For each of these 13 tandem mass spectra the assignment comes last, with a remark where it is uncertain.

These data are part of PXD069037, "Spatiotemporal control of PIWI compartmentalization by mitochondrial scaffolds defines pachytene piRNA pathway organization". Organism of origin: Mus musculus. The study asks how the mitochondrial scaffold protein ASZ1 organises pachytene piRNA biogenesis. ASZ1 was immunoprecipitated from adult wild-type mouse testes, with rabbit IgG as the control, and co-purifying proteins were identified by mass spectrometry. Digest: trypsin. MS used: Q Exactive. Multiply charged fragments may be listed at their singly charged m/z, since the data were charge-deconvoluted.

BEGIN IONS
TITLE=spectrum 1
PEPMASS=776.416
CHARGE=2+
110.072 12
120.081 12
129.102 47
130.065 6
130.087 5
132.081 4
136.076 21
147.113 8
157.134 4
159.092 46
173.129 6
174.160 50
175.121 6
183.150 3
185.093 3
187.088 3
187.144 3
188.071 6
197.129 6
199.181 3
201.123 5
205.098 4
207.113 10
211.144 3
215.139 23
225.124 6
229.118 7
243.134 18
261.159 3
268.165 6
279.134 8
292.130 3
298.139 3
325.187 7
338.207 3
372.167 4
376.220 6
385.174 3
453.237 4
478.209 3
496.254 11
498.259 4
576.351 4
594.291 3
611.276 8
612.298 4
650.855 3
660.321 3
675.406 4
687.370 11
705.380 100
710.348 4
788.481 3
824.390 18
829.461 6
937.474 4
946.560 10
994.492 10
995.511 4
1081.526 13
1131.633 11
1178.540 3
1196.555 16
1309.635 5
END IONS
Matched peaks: 147.11 -> y1, 376.22 -> y4, 675.41 -> y7, 338.21 -> y7^2+, 788.48 -> y8, 946.56 -> y10, 1131.63 -> y12, 478.21 -> b4, 129.10 -> y1-18, 130.09 -> y1-17, 201.12 -> y2-17, 650.86 -> y13-17^2+, 207.11 -> a2, 372.17 -> internal-WGQ, 136.08 -> immonium Y, 159.09 -> immonium W
What it could be: {"AYWGQGTLVTVSAAK": 0.55, "none of these": 0.45}

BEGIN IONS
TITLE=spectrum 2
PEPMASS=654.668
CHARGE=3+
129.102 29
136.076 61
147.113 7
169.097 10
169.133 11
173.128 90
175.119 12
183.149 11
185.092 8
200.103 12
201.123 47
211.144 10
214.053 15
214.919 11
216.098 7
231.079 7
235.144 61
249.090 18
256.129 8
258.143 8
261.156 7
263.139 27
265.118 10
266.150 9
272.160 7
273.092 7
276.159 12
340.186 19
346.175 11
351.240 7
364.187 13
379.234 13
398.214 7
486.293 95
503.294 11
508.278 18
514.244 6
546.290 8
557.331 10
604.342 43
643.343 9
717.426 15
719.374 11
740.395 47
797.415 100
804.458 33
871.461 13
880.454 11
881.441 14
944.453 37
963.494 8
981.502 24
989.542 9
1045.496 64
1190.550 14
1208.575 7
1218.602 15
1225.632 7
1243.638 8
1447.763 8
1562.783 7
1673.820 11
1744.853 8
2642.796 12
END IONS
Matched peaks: 175.12 -> y1, 503.29 -> y4, 604.34 -> y5, 717.43 -> y6, 804.46 -> y7, 989.54 -> y9, 1218.60 -> y11, 1447.76 -> y13, 1562.78 -> y14, 881.44 -> y16^2+, 201.12 -> b2, 272.16 -> b3, 1673.82 -> y15-17, 1744.85 -> y16-17, 364.19 -> b7-17^2+, 173.13 -> a2, 981.50 -> prec^2+
What it could be: {"SLAQDTKNDGQSITNITR": 0.99}
Theoretical neutral mass: 1960.9814 Da; Cleavages seen: 11 of 17; Protein match: RNA helicase Mov10l1 (Mov10l1, Q99MV5); Residues: 615-632; Organism: Mus musculus; Peptide ends: one end was not made by the enzyme

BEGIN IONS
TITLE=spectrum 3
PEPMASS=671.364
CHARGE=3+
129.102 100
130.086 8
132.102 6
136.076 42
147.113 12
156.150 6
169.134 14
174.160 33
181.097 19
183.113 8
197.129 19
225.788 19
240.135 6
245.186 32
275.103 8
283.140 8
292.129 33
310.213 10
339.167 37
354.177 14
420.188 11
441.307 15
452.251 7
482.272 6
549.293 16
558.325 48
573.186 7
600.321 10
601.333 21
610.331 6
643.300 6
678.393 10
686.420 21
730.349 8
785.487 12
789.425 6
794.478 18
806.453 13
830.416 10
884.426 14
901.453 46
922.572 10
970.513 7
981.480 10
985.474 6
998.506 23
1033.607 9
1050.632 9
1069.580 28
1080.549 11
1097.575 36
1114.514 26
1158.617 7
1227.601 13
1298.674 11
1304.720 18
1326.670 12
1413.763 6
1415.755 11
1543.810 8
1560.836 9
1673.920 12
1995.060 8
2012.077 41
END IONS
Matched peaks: 147.11 -> y1, 558.33 -> y6, 1415.76 -> y14, 1543.81 -> y15, 129.10 -> y1-18, 130.09 -> y1-17, 339.17 -> b3-17, 452.25 -> b4-17, 2012.08 -> prec
What it could be: {"QVQLQQ[Deamidated]SGSELVRPGASVK": 0.65, "Q[Deamidated]VQLQQSGSELVRPGASVK": 0.10, "QVQLQ[Deamidated]QSGSELVRPGASVK": 0.10, "none of these": 0.15}
The doubt is over which residue is modified.
Protein match: ScFv 6H8 protein (scFv 6H8, Q7TQM2); Residues: 1-19; Organism: Mus musculus

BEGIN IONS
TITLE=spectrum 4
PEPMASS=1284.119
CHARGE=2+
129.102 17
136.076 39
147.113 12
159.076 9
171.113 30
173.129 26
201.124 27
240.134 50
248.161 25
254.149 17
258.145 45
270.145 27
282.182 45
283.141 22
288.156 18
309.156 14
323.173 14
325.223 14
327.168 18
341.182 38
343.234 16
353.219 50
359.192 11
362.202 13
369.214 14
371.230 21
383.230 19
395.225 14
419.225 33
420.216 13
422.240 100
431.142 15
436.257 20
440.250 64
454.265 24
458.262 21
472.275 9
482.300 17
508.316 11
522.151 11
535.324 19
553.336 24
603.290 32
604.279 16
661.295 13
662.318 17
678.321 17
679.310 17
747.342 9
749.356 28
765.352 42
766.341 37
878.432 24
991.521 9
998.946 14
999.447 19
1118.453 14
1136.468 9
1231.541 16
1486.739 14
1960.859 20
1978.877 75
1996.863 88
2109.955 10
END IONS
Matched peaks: 147.11 -> y1, 248.16 -> y2, 362.20 -> y3, 419.23 -> y4, 662.32 -> y6, 749.36 -> y7, 159.08 -> b2, 359.19 -> b4, 472.28 -> b5, 129.10 -> y1-18, 254.15 -> b3-18, 341.18 -> b4-18, 454.27 -> b5-18
What it could be: {"ASISLPTSC[Carbamidomethyl]ASAGTQC[Carbamidomethyl]LISGWGNTK": 0.90}
Theoretical neutral mass: 2566.2156 Da; Cleavages seen: 9 of 24; Protein match: Serine protease 1 (PRSS1, P00760); Residues: 124-148; Organism: Bos taurus; Peptide ends: one end was not made by the enzyme

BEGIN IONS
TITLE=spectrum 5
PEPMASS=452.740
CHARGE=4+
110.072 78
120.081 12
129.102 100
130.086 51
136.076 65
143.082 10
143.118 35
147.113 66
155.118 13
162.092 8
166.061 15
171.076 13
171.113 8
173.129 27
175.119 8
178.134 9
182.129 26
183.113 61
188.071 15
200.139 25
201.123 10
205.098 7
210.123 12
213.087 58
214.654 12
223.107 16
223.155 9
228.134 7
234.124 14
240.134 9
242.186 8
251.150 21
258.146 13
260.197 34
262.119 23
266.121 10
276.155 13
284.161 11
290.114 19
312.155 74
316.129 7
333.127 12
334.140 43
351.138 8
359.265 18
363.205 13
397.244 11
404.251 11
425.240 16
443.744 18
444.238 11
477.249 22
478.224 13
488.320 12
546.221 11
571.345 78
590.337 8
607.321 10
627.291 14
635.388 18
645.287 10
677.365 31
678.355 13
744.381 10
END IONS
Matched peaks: 147.11 -> y1, 276.16 -> y2, 404.25 -> y3, 251.15 -> b2, 129.10 -> y1-18, 130.09 -> y1-17, 258.15 -> y2-18, 223.16 -> a2, 110.07 -> immonium H
What it could be: {"LHGLGLEHMTDSLKEK": 0.75, "none of these": 0.25}

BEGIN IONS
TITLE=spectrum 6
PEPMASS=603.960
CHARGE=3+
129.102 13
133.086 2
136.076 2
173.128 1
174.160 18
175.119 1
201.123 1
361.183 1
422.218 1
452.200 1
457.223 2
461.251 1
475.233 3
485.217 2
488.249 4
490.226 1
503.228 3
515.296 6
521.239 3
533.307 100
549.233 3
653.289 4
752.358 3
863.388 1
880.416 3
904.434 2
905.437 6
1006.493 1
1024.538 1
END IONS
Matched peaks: 175.12 -> y1, 361.18 -> y3, 490.23 -> y4, 653.29 -> y5, 752.36 -> y6, 880.42 -> y7, 863.39 -> y7-17, 905.44 -> prec^2+, 136.08 -> immonium Y
What it could be: {"SDNQSSVLVQVYEGER": 0.90}
Theoretical neutral mass: 1808.8541 Da; Cleavages seen: 6 of 15; Peptide ends: one end was not made by the enzyme

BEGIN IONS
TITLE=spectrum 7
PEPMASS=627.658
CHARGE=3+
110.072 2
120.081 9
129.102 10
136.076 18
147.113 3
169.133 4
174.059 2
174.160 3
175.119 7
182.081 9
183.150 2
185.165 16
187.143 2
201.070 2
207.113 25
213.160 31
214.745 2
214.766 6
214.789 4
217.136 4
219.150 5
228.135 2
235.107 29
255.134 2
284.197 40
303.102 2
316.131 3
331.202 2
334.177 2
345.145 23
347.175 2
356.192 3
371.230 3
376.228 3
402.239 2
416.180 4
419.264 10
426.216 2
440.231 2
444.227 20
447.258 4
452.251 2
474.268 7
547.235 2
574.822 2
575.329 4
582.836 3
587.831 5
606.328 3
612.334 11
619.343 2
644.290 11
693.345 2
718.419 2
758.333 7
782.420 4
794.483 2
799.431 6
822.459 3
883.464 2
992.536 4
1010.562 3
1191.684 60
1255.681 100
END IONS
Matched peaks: 147.11 -> y1, 347.18 -> y3, 444.23 -> y4, 547.24 -> y5, 644.29 -> y6, 758.33 -> y7, 371.23 -> b3, 612.33 -> b6, 619.34 -> b12^2+, 129.10 -> y1-18, 426.22 -> y4-18, 992.54 -> b10-18
What it could be: {"KLEPSGPISTINPCPPCK": 0.90}
Theoretical neutral mass: 1879.9536 Da; Cleavages seen: 8 of 17

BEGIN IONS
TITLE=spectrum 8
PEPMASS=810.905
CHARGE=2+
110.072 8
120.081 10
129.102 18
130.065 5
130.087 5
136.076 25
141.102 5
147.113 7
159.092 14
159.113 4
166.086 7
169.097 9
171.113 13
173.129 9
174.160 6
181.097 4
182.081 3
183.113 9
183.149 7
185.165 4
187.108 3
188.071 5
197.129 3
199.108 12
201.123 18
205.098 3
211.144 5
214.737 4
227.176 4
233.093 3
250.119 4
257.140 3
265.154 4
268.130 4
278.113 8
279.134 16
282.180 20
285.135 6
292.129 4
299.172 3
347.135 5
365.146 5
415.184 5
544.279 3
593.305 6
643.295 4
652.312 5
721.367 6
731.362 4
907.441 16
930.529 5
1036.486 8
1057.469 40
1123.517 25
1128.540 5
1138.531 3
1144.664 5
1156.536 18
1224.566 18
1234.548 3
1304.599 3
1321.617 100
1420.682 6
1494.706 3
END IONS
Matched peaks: 166.09 -> y1, 265.15 -> y2, 593.31 -> y5, 721.37 -> y6, 907.44 -> y7, 1036.49 -> y8, 1123.52 -> y9, 1224.57 -> y10, 1321.62 -> y11, 1420.68 -> y12, 201.12 -> b2, 1304.60 -> y11-17, 652.31 -> y11-18^2+, 183.11 -> b2-18, 282.18 -> b3-18, 173.13 -> a2, 159.11 -> internal-SV-28, 169.10 -> internal-SV-18, 171.11 -> internal-PT-28, 181.10 -> internal-PT-18, 187.11 -> internal-SV, 197.13 -> internal-VP, 199.11 -> internal-PT, 415.18 -> internal-PTSE, 120.08 -> immonium F, 159.09 -> immonium W
What it could be: {"LSVPTSEWQRGDVF": 0.99}
Theoretical neutral mass: 1619.7944 Da; Cleavages seen: 10 of 13; Peptide ends: one end was not made by the enzyme

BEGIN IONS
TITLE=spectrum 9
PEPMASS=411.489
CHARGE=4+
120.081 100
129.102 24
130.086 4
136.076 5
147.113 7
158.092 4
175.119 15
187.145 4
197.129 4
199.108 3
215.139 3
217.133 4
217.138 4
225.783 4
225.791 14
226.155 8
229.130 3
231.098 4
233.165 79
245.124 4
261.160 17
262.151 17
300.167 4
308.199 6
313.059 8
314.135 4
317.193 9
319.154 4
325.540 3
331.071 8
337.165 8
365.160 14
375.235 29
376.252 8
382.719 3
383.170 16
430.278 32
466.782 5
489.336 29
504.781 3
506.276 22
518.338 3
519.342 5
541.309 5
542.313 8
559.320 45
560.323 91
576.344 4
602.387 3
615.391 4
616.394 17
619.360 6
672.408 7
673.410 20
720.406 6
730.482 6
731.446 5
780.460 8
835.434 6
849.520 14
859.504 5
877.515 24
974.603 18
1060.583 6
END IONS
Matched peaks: 175.12 -> y1, 262.15 -> y2, 375.24 -> y3, 506.28 -> y4, 619.36 -> y5, 720.41 -> y6, 835.43 -> y7, 1060.58 -> y9, 261.16 -> b2, 158.09 -> y1-17, 245.12 -> y2-17, 233.17 -> a2, 187.15 -> internal-TL-28, 197.13 -> internal-TL-18, 215.14 -> internal-TL, 226.16 -> internal-PK, 120.08 -> immonium F
What it could be: {"IFPPKPKDTLMISR": 0.80, "LFPPKPKDTLMISR": 0.20}
Mass alone cannot separate the I and L versions.

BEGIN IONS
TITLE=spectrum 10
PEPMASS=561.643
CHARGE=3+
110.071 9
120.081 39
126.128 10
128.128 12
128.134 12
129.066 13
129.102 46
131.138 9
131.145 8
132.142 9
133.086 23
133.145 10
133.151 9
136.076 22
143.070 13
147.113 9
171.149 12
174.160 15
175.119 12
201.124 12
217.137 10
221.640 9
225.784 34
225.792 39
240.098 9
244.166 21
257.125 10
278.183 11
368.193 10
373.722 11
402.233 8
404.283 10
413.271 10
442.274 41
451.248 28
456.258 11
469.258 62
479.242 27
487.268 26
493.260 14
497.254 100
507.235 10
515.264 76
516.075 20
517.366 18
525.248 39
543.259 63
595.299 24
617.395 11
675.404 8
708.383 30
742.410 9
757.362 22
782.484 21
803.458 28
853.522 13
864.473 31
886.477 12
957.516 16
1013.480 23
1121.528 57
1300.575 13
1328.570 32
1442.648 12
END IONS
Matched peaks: 147.11 -> y1, 442.27 -> b4, 221.64 -> b4^2+, 278.18 -> b5^2+, 120.08 -> immonium F, 136.08 -> immonium Y
What it could be: {"DVKVLLENYGKFEK isolated at M+1": 0.20, "GPLPGGFSSGNPLKNIK": 0.05, "none of these": 0.75}
Another sequence also explains some of the peaks.

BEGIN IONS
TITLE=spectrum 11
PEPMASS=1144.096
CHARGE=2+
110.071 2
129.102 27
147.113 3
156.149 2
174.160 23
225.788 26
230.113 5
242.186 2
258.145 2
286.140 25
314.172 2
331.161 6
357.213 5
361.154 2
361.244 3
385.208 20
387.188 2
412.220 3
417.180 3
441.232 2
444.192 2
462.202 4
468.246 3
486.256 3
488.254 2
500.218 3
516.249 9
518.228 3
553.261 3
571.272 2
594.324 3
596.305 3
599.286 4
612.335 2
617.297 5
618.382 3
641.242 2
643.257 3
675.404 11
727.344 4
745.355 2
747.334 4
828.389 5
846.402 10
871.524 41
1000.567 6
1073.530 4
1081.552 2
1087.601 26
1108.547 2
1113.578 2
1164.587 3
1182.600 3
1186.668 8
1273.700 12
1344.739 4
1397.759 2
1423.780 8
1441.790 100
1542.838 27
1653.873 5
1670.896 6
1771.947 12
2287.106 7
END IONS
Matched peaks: 147.11 -> y1, 361.24 -> y3, 618.38 -> y6, 675.40 -> y7, 871.52 -> y9, 1000.57 -> y10, 1087.60 -> y11, 1186.67 -> y12, 1273.70 -> y13, 1344.74 -> y14, 1441.79 -> y15, 1542.84 -> y16, 1670.90 -> y17, 1771.95 -> y18, 286.14 -> b3, 385.21 -> b4, 516.25 -> b5, 617.30 -> b6, 745.36 -> b7, 846.40 -> b8, 129.10 -> y1-18, 242.19 -> y2-18, 1423.78 -> y15-18, 1653.87 -> y17-17, 599.29 -> b6-18, 727.34 -> b7-18, 828.39 -> b8-18, 258.15 -> a3, 357.21 -> a4, 488.25 -> a5, 230.11 -> internal-TQ, 314.17 -> internal-DVV, 331.16 -> internal-TQT, 361.15 -> internal-MTQ, 412.22 -> internal-PVGGT, 462.20 -> internal-MTQT, 571.27 -> internal-PASVSE
What it could be: {"ADVVMTQTPASVSEPVGGTVTIK": 0.75, "none of these": 0.25}

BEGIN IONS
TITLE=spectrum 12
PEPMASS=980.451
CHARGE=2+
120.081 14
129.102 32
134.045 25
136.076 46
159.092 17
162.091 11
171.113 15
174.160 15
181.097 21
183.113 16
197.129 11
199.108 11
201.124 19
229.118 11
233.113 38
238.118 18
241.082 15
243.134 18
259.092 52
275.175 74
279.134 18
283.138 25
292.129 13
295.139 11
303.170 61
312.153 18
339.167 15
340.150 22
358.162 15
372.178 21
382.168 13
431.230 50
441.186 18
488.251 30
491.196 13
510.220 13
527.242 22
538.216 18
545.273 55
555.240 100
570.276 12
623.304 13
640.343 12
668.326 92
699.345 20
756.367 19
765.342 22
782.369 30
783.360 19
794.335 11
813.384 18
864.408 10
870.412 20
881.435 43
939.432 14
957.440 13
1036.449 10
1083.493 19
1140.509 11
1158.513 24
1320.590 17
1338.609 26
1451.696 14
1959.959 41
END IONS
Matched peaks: 134.05 -> y1, 233.11 -> y2, 491.20 -> y4, 303.17 -> b2, 431.23 -> b3, 488.25 -> b4, 545.27 -> b5, 699.35 -> b7, 756.37 -> b8, 813.38 -> b9, 870.41 -> b10, 957.44 -> b11, 1158.51 -> b14, 939.43 -> b11-18, 1083.49 -> b13-18, 1140.51 -> b14-18, 1338.61 -> b16-18, 1451.70 -> b17-18, 275.18 -> a2, 340.15 -> internal-EEV-18, 358.16 -> internal-EEV, 372.18 -> internal-IEE, 570.28 -> internal-PTIEE, 136.08 -> immonium Y
What it could be: {"[Delta:H(2)C(2)]-LYQGGPGGGGSSGGPTIEEVD": 0.90}
Theoretical neutral mass: 1958.8858 Da; Cleavages seen: 13 of 20; Protein match: Heat shock-related 70 kDa protein 2 (Hspa2, P17156); Residues: 613-633; Organism: Mus musculus

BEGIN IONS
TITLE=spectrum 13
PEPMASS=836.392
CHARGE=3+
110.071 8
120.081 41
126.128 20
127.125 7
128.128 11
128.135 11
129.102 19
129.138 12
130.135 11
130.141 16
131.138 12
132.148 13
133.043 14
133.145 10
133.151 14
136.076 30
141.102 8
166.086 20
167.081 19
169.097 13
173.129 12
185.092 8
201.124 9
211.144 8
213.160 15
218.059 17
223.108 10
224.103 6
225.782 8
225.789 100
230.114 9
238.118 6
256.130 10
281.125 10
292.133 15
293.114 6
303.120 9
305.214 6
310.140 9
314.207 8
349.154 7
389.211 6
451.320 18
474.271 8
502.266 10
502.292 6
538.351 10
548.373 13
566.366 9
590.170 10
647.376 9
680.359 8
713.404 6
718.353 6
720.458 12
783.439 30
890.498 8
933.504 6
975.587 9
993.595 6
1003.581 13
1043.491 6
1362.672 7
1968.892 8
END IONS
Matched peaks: 292.13 -> y2, 349.15 -> y3, 169.10 -> b2, 256.13 -> b3, 502.27 -> b5, 783.44 -> b8, 238.12 -> b3-18, 141.10 -> a2, 474.27 -> a5, 120.08 -> immonium F, 133.04 -> immonium C(cam)
What it could be: {"APSVFPLAPC[Carbamidomethyl]C[Carbamidomethyl]GDTPSSTVTLGC[Carbamidomethyl]L": 0.90}
Theoretical neutral mass: 2506.1542 Da; Cleavages seen: 6 of 23; Peptide ends: one end was not made by the enzyme